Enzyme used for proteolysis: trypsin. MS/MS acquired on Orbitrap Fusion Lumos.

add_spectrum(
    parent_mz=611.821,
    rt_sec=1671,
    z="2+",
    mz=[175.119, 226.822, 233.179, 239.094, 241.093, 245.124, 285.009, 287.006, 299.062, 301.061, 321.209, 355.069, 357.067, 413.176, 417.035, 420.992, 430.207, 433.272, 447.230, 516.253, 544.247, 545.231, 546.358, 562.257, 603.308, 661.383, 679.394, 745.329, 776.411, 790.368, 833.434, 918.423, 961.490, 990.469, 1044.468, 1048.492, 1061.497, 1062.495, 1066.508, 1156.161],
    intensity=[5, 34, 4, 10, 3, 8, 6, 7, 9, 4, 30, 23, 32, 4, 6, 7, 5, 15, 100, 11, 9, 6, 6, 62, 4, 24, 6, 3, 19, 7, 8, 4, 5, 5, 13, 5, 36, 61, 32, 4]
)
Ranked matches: {"(tmtpro)-QLDN(deam)GQSR": "99%"}
Elemental formula: C43[13C]7H84N14[15N]2O19 | Monoisotopic mass: 1221.6274 Da | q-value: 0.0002 | Residues whose order the peaks leave open: none
Fragment matches: 175.119 y1 | 245.124 y2-NH3 | 430.207 y4-NH3 | 433.272 b1 | 447.230 y4 | 544.247 y5-H2O | 545.231 y5-NH3 | 546.358 b2 | 562.257 y5 | 603.308 parent-NH3 2+ | 661.383 b3 | 776.411 b4 | 790.368 y7 | 833.434 b5 | 961.490 b6